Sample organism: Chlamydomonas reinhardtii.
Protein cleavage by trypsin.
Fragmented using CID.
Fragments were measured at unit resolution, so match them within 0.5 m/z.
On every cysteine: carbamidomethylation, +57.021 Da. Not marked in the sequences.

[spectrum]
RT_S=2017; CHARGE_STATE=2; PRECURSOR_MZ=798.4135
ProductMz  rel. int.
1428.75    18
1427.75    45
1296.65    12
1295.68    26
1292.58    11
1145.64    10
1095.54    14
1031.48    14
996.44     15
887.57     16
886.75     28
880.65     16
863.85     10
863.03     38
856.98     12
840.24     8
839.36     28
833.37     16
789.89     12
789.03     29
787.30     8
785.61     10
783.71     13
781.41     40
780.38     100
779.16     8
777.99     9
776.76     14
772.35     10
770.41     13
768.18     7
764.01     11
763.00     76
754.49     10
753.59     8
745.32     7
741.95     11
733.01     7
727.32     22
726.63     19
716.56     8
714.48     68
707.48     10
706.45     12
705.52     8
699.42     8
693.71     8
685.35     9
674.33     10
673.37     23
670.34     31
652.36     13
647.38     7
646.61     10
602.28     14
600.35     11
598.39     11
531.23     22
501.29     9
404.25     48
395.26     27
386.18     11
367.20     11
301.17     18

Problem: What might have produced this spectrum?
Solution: APPGQNCTAVVSLPGK
Posterior probability: 0.99

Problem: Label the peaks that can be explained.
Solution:
301.17 → y3
501.29 → y5
600.35 → y6
699.42 → y7
714.48 → y14^2
753.59 → y8-17
763.00 → y15^2
770.41 → y8
996.44 → b10
1031.48 → y10
1095.54 → b11
1145.64 → y11
1295.68 → b13
1296.65 → b13 isotope
1427.75 → y14
1428.75 → y14 isotope

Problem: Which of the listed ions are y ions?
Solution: y3, y5, y6, y7, y8, y10, y11, y14 and y15.

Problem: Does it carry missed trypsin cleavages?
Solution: No, none.